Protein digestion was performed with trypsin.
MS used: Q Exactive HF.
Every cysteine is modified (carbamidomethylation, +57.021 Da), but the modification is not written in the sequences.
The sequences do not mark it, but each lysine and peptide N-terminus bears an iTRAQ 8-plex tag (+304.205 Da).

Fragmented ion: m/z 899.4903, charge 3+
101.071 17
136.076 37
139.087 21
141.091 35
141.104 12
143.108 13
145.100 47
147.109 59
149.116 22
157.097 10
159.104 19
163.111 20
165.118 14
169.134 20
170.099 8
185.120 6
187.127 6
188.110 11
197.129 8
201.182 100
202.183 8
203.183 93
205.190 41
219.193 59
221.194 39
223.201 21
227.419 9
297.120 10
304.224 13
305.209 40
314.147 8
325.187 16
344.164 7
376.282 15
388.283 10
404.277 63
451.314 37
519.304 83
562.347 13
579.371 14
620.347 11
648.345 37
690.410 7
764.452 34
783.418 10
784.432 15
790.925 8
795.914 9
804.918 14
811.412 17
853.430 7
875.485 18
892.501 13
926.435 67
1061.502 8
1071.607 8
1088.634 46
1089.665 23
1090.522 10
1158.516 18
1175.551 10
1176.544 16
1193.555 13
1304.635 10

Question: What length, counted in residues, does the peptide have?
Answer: 15 amino acid residues.

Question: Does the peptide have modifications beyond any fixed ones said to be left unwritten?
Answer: None to report.

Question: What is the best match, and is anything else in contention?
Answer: VDEYDYSKPVQGQQK
Est. probability: 99%
Also possible: nothing close

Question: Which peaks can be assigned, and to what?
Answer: 101.071 -> imm Q, 136.076 -> imm Y, 305.209 -> cleaved tag, 314.147 -> internal QGQ, 325.187 -> internal PVQ, 376.282 -> a1, 404.277 -> b1, 451.314 -> y1, 519.304 -> b2, 562.347 -> y2-NH3, 579.371 -> y2, 620.347 -> a3, 648.345 -> b3, 690.410 -> y3-NH3, 764.452 -> y4, 783.418 -> a4, 795.914 -> b8-H2O²⁺, 804.918 -> b8²⁺, 811.412 -> b4, 853.430 -> b9²⁺, 875.485 -> y5-NH3, 892.501 -> y5, 926.435 -> b5, 1071.607 -> y7-NH3, 1088.634 -> y7, 1158.516 -> b7-H2O, 1176.544 -> b7

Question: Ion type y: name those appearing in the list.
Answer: y1, y2, y4, y5 and y7.

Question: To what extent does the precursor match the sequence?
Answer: Theoretical m/z = 899.4935, thus error = -3.5 ppm.

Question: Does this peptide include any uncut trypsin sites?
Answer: Missed cleavages: none.

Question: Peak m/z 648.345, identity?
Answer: m/z 648.345 corresponds to b3, i.e. the first 3 residues (VDE), charge 1+.